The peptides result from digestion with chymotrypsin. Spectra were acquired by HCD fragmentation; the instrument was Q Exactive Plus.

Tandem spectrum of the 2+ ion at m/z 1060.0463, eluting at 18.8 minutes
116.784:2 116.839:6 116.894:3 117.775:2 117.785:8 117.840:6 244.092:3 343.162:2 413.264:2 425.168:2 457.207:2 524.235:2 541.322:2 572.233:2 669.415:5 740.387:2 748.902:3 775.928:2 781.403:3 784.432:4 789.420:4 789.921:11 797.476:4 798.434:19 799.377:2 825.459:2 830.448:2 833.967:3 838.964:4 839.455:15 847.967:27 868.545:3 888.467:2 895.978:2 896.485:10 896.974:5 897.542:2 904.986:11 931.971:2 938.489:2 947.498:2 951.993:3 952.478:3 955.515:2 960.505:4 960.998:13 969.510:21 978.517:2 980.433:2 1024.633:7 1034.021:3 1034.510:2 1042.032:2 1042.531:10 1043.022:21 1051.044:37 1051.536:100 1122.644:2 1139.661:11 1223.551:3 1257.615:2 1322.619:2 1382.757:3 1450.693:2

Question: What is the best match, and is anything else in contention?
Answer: {"QKRQKQVKDNENVVNEY": 0.99}

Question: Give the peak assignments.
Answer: 425.168 -> y3, 524.235 -> y4, 980.433 -> y8, 1223.551 -> y10, 1322.619 -> y11, 1450.693 -> y12, 931.971 -> y15++, 413.264 -> b3, 541.322 -> b4, 669.415 -> b5, 797.476 -> b6, 1024.633 -> b8, 1139.661 -> b9, 1382.757 -> b11, 748.902 -> b12++, 798.434 -> b13++, 847.967 -> b14++, 904.986 -> b15++, 969.510 -> b16++, 1122.644 -> b9-NH3, 740.387 -> b12-NH3++, 789.420 -> b13-H2O++, 789.921 -> b13-NH3++, 838.964 -> b14-H2O++, 839.455 -> b14-NH3++, 895.978 -> b15-H2O++, 896.485 -> b15-NH3++, 960.505 -> b16-H2O++, 960.998 -> b16-NH3++, 1051.044 -> precursor-H2O++, 1051.536 -> precursor-NH3++, 244.092 -> int. NE, 343.162 -> int. ENV, 457.207 -> int. NENV